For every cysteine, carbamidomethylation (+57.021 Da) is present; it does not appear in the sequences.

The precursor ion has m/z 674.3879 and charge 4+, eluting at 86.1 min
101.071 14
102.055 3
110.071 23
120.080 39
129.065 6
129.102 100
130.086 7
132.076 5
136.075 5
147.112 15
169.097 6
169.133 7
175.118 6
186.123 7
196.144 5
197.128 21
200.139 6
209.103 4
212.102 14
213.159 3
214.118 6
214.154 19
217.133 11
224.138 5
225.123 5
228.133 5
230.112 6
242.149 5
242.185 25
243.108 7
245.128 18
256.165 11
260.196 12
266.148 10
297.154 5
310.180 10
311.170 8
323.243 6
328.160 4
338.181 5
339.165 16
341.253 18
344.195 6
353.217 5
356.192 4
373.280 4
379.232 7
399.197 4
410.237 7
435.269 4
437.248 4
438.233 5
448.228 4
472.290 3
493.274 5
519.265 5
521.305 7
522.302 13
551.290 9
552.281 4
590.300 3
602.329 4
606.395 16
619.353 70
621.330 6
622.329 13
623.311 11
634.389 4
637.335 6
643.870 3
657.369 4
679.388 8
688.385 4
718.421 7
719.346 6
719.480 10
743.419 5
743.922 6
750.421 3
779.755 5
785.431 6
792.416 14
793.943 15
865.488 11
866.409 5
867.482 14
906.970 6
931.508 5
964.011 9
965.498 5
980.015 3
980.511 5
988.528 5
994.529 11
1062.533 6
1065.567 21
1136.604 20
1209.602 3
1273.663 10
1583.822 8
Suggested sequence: LKVPPAINQFTQALDRQTATQLLK, 0.99
Modifications: none
Theoretical neutral mass: 2693.5228 Da
Bond coverage: 13 of 23
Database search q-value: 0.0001
Protein match: Large ribosomal subunit protein eL8 (RPL7A, P62424)
Position in protein: 74-97
Order not shown by the fragments: L1-K2, P4-A6, L14-Q21
Identified fragments: 147.112 is y1, 260.196 is y2, 373.280 is y3, 643.870 is y11++, 679.388 is y12++, 743.419 is y13++, 793.943 is y14++, 867.482 is y15++, 931.508 is y16++, 988.528 is y17++, 785.431 is y21+++, 242.185 is b2, 341.253 is b3, 606.395 is b6, 719.480 is b7, 129.102 is y1-H2O, 130.086 is y1-NH3, 521.305 is y9-NH3++, 980.015 is y17-NH3++, 323.243 is b3-H2O, 472.290 is b9-H2O++, 266.148 is int. PPA, 356.192 is int. INQ, 379.232 is int. PPAI, 493.274 is int. PPAIN, 621.330 is int. PPAINQ, 101.071 is Imm-Q, 120.080 is Imm-F, 743.922 is y13++ isotope, 980.511 is y17-NH3++ isotope

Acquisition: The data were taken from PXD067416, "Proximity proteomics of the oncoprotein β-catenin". Organism of origin: Homo sapiens. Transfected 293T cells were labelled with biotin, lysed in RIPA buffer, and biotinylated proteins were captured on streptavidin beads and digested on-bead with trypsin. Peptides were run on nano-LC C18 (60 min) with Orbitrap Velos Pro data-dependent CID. Conditions of this sample: strain: HEK293T; material: cells, streptavidin pull-down of biotinylated proteins; treatment: biotin; dose: 500 µM biotin; time: 0.5 h biotin labelling; medium: DMEM with 10% fetal bovine serum. Protein digestion was performed with trypsin. Spectra were acquired by HCD fragmentation; the instrument was LTQ Orbitrap Velos.